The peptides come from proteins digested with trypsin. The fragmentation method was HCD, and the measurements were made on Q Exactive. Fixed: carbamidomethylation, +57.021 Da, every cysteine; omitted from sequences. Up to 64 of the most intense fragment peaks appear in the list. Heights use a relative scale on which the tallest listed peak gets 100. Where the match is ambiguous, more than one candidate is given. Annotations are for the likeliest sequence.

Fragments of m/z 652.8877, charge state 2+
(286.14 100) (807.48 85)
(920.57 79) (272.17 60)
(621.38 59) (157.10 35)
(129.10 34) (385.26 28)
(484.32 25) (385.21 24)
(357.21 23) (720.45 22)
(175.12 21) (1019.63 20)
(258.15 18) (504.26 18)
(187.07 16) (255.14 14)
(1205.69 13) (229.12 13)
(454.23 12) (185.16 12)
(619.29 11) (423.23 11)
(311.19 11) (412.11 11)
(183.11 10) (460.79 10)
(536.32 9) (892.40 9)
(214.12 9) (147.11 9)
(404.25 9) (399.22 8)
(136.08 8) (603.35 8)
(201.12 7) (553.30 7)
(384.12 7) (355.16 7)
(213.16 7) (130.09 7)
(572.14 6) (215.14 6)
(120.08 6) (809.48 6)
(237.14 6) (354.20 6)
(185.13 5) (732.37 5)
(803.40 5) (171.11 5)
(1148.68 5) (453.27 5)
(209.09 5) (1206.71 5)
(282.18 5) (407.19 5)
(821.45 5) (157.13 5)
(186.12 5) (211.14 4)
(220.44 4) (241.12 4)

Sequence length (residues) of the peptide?
12 residues in total.

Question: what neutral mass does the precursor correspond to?
Computed: 1303.761 Da. Method: (m/z − 1.00728) × 2.

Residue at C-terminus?
R (arginine).

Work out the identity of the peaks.
mz,ion
129.10,a2
157.10,b2
175.12,y1
183.11,int IS-H2O
185.16,int VI-CO
187.07,int GE
201.12,int IS
211.14,int IP
213.16,int VI
229.12,int EV
237.14,int VH
255.14,y2-NH3
258.15,a3
272.17,y2
286.14,b3
357.21,a4
385.21,b4
385.26,y3
399.22,int GEVI
404.25,y7^2
423.23,int SVHV
460.79,y8^2
484.32,y4
603.35,y11^2
621.38,y5
720.45,y6
807.48,y7
821.45,b8
920.57,y8
1019.63,y9
1148.68,y10
1205.69,y11

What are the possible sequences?
VGEVISVHVIPR - confident, 99%

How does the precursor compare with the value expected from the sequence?
Expected m/z 652.8879; deviation -0.3 ppm.